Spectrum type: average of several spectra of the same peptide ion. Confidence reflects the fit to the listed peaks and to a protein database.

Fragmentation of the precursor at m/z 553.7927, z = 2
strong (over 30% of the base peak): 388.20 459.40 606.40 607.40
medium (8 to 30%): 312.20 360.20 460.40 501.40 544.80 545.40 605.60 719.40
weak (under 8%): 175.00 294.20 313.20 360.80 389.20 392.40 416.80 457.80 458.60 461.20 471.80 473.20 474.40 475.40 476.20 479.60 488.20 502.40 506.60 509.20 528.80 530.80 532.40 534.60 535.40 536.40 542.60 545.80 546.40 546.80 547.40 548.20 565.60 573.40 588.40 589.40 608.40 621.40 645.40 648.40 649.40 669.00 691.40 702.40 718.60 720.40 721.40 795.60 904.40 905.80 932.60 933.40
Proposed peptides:
- Q[Gln->pyro-Glu]YLLFFHR: 0.99
From protein: Calcium uniporter protein, mitochondrial (mcu, Q08BI9)
Organism: Danio rerio
Order not shown by the fragments: Q1-L3
Fragment ions:
| m/z | ion |
|---|---|
| 294.20 | y2-H2O+ |
| 312.20 | y2+ |
| 360.20 | a3+ |
| 388.20 | b3+ |
| 389.20 | b3+ isotope |
| 459.40 | y3+ |
| 460.40 | y3+ isotope |
| 501.40 | b4+ |
| 502.40 | b4+ isotope |
| 544.80 | precursor-H2O++ |
| 606.40 | y4+ |
| 607.40 | y4+ isotope |
| 648.40 | b5+ |
| 702.40 | y5-NH3+ |
| 719.40 | y5+ |
| 720.40 | y5+ isotope |
| 795.60 | b6+ |
| 932.60 | b7+ |
| 933.40 | b7+ isotope |

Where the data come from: The sample was taken from Danio rerio. The spectra were recorded with CID fragmentation. Fragment m/z values are accurate only to about 0.5.